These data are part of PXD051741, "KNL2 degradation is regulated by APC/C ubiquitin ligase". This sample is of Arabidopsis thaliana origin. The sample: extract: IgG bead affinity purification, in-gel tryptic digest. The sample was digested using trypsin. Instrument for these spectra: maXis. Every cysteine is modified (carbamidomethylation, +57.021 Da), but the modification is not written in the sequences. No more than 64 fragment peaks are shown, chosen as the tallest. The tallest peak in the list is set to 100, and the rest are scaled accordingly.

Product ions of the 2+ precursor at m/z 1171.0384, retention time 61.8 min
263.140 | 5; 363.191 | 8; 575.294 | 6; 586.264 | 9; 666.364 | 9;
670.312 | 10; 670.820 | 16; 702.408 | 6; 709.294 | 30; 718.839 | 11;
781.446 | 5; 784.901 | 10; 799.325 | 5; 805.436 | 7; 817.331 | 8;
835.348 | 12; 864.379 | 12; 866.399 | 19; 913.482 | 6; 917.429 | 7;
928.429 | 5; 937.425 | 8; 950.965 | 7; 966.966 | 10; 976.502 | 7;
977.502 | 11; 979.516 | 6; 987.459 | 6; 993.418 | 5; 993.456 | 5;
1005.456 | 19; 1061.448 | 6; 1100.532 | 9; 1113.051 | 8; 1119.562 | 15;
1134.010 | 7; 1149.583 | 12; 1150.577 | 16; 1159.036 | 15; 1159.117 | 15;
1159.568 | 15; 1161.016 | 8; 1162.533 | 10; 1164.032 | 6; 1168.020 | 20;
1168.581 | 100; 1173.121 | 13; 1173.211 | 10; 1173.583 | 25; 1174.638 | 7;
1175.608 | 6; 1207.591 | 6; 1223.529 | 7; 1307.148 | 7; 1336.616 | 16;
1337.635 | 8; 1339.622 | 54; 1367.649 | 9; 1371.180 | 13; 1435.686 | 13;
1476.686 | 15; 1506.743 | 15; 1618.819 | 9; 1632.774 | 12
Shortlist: {"MVEDSSSVAVLDTAAGVWCDTK": "90%"}
Molecular formula: C98H157N25O37S2
Bonds covered: 7 of 21
Precursor neutral mass: 2340.062 Da
Stretches of unproven order: M1-V8, D12-A15, G16-V17, W18-C19, D20-K22
Ions assigned: y3 +DTK (363.191); y5 +WC (709.294); y11 (1223.529); y12 +L (1336.616); y13 +V (1435.686); b8 (835.348); b10 +AV (1005.456); b15 (1476.686); b17 +GV (1632.774); b8-H2O (817.331); b11-H2O (1100.532); precursor-NH3++ (1162.533)